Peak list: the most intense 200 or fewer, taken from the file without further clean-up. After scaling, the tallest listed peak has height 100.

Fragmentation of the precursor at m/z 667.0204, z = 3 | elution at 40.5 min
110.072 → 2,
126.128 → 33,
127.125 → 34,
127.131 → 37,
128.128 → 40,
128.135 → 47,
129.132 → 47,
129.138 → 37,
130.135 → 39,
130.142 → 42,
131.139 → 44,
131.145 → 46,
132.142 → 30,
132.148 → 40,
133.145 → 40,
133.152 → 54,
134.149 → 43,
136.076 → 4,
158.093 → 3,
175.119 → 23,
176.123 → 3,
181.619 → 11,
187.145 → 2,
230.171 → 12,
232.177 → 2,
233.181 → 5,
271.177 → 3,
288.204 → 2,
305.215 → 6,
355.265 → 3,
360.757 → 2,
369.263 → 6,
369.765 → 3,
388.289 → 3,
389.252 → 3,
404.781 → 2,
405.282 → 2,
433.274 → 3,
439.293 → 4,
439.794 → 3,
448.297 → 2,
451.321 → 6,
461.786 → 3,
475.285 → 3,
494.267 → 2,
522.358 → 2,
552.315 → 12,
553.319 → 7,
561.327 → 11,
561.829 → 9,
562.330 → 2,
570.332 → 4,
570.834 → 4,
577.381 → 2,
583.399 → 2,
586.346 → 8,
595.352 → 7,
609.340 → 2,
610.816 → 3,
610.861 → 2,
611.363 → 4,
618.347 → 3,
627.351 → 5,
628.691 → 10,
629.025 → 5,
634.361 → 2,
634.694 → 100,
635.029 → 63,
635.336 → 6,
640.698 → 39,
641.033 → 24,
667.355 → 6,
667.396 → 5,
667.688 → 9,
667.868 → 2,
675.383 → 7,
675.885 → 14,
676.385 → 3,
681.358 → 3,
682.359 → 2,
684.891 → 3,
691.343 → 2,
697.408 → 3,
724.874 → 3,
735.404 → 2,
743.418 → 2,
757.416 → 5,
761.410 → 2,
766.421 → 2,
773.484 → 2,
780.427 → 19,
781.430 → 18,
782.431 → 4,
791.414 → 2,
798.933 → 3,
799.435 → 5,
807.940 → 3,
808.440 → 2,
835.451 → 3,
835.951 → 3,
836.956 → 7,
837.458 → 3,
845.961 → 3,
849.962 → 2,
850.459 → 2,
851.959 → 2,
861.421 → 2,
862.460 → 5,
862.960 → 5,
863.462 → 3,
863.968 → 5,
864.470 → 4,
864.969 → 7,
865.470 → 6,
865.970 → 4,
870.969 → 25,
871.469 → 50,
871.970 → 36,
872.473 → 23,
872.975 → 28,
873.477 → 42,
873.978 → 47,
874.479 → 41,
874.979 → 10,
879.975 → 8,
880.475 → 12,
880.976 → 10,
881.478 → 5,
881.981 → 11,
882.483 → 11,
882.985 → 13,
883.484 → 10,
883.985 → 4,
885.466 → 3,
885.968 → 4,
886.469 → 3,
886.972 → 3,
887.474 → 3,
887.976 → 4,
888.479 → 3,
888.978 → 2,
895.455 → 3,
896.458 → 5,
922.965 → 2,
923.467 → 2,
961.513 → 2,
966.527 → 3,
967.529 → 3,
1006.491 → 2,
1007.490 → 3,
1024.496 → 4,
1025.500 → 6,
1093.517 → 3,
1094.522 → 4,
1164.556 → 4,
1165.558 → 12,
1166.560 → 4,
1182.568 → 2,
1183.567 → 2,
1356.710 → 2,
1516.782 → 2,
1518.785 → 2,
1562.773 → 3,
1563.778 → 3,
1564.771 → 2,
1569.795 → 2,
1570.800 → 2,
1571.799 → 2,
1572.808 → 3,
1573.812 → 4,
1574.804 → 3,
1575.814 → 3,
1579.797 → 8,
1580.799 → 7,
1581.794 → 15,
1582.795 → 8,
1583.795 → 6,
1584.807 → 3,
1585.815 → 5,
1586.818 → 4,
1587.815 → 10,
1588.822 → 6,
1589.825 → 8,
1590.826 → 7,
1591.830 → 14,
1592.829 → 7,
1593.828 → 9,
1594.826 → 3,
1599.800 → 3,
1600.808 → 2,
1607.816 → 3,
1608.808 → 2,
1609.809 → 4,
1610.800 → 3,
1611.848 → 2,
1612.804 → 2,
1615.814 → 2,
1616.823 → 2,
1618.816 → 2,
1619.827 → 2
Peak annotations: y1 175.119, y2 288.204, y3 389.252, y4 552.315, y5 681.358, y6 780.427, y7 895.455, y8 1024.496, b1^2+ 369.263, b2^2+ 404.781, y1-NH3 158.093, y2-NH3 271.177, y8-H2O 1006.491, y9-H3PO4 1093.517, y10-H3PO4 1164.556, b3-H3PO4^2+ 439.293, b5-H3PO4^2+ 561.327, b6-H3PO4^2+ 610.861, b7-H3PO4^2+ 675.383, p-H3PO4^3+ 634.361, immonium Y 136.076, whole tag 305.215, reporter 126.128, reporter 127.125, reporter 127.131, reporter 128.128, reporter 128.135, reporter 129.132, reporter 129.138, reporter 130.135, reporter 130.142, reporter 131.139, reporter 131.145, reporter 132.142, reporter 132.148, reporter 133.145, reporter 133.152, reporter 134.149, y1 iso1 176.123, b1^2+ iso1 369.765, b2^2+ iso1 405.282, b3-H3PO4^2+ iso1 439.794, y4 iso1 553.319, b5-H3PO4^2+ iso1 561.829, b5-H3PO4^2+ iso2 562.330, y5 iso1 682.359, y6 iso1 781.430, y6 iso2 782.431, y9-H3PO4 iso1 1094.522
Peptide: [+304.2071]-K[+304.2071]AS[+79.9663]EDVEYTLR (99%)
Mods: a TMTpro tag on the N-terminus, a TMTpro tag on K1 and phosphorylation on S3; Calculated monoisotopic mass: 1998.0320 Da; Precursor error: +3.7 ppm; Explained intensity: 43%; Source protein: Proton myo-inositol cotransporter (Slc2a13, Q3UHK1); Species: Mus musculus; Measured neutral mass: 1998.039 Da; Residues whose order the peaks leave open: none

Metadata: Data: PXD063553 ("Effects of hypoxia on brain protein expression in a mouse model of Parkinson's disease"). The specimen is from Mus musculus. The study tests whether chronic continuous hypoxia (11% oxygen) prevents neurodegeneration in a mouse Parkinson's disease model made by intrastriatal injection of alpha-synuclein preformed fibrils, with alpha-synuclein monomer as the control. Substantia nigra proteomes and phosphoproteomes from four groups (monomer or fibril injection, each under normoxia or hypoxia) were quantified by TMTpro multiplexing. Sample details: strain: C57BL/6J; material: substantia nigra; extract: phosphopeptide enrichment (Fe-NTA); method: TMTpro multiplex, Orbitrap LC-MS/MS; mixed conditions: alpha-synuclein monomer or preformed fibril injection, normoxia (21% oxygen) or hypoxia (11% oxygen). For digestion, trypsin was used. The technique used to fragment the peptides was HCD.